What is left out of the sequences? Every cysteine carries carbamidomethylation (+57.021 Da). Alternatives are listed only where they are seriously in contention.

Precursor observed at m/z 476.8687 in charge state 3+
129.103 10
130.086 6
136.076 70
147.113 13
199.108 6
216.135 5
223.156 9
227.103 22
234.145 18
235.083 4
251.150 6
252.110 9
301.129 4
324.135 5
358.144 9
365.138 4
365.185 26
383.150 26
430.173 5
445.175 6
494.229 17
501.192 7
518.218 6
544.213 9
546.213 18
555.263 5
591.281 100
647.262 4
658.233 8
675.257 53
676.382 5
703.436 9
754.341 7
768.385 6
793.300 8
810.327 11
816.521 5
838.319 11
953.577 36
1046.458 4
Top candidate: MNHYEYPEMSK (99%)
Chemical formula: C62H89N15O20S2 | Precursor mass error: -0.5 ppm | Share of listed intensity explained: 82% | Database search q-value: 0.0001 | Order not fixed by the main ion series: M1-H3
Assigned peaks:
* 591.281 = y5
* 136.076 = immonium Y
* 675.257 = b5
* 383.150 = b3
* 365.185 = y3
* 227.103 = internal-PE
* 234.145 = y2
* 546.213 = b4
* 494.229 = y4
* 147.113 = y1
* 810.327 = a6
* 838.319 = b6
* 129.103 = y1-H2O
* 252.110 = internal-NH
* 358.144 = internal-PEM
* 544.213 = internal-NHYE
* 658.233 = b5-NH3
* 754.341 = y6
* 518.218 = a4
* 445.175 = internal-PEMS
* 199.108 = internal-PE-CO
* 130.086 = y1-NH3
* 430.173 = internal-HYE
* 216.135 = y2-H2O
* 1046.458 = y8
* 301.129 = internal-HY
* 365.138 = b3-H2O
* 647.262 = a5

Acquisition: Species in the dataset: Spodoptera frugiperda and Trichoplusia ni. Sample details: strain: High Five; material: cells; extract: tryptic peptides, high pH reversed-phase prefractionated; method: MaxQuant Andromeda peak list, HCD FTMS. The proteins were cleaved with trypsin. These are deconvoluted peaks, so an ion of higher charge, the precursor included, can appear at its 1+ m/z.